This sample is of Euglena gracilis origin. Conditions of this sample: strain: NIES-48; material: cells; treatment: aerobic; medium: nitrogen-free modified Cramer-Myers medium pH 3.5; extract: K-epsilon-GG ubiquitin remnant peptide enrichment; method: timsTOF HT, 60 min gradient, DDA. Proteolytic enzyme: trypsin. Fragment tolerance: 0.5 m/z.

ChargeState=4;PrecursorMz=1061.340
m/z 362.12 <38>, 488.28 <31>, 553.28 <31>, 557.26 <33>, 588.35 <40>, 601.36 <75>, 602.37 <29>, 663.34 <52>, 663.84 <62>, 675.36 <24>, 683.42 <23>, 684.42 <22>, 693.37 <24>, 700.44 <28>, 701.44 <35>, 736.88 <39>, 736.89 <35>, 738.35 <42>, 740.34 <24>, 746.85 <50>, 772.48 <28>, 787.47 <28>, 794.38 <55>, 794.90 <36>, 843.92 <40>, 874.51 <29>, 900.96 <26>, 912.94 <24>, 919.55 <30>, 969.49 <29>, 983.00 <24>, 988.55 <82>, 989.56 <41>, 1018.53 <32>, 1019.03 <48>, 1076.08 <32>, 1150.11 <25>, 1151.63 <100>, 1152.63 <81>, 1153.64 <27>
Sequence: VLPGWGTAGIM[Oxidation]LIFMTLFAIFLTIILEIYNSSVILDIK 0.60
Observed mass: 4241.331 Da
Ions assigned: 488.28 -> y4, 553.28 -> b5, 601.36 -> y5, 602.37 -> y5 13C, 683.42 -> y6-NH3 or a7, 693.37 -> b7-H2O, 700.44 -> y6, 787.47 -> y7, 874.51 -> y8, 983.00 -> b18 2+, 988.55 -> y9, 989.56 -> y9 13C, 1019.03 -> b19 2+, 1151.63 -> y10, 1152.63 -> y10 13C